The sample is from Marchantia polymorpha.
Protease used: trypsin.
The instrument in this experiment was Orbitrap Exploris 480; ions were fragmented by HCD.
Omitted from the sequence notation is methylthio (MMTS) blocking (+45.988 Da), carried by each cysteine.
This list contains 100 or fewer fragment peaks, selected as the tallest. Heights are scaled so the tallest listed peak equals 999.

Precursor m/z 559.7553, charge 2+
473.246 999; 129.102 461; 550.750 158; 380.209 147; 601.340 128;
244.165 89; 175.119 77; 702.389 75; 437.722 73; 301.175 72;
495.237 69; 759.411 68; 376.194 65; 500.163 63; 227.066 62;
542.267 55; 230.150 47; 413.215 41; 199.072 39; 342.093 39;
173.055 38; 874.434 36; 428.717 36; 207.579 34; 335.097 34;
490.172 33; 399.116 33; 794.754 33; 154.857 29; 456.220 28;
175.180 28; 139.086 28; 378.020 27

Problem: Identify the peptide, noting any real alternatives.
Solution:
1. EDDGTKPGSGR, very high

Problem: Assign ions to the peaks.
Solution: y1 = 175.119; y4 = 376.194; y5 = 473.246; y6 = 601.340; y6(2+) = 301.175; y7 = 702.389; y8 = 759.411; y8(2+) = 380.209; y9 = 874.434; y9(2+) = 437.722; y10(2+) = 495.237; y5-NH3 = 456.220; y9-H2O(2+) = 428.717; b2-H2O = 227.066; b3-H2O = 342.093; b4-H2O = 399.116; b5-H2O = 500.163; precursor-H2O(2+) = 550.750; DG internal = 173.055; TK internal = 230.150

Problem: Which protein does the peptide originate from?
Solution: Transducin/WD40 repeat-like superfamily protein (Mp_6g18150, A0AAF6BT99), residues 1215 to 1225; it is shared, with other genes numbering 1.

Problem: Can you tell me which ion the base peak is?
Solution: m/z 473.246 corresponds to y5, i.e. the last 5 residues (PGSGR), charge 1+.

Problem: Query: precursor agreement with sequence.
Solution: Using the theoretical m/z of 559.7573, one obtains an error of -3.5 ppm.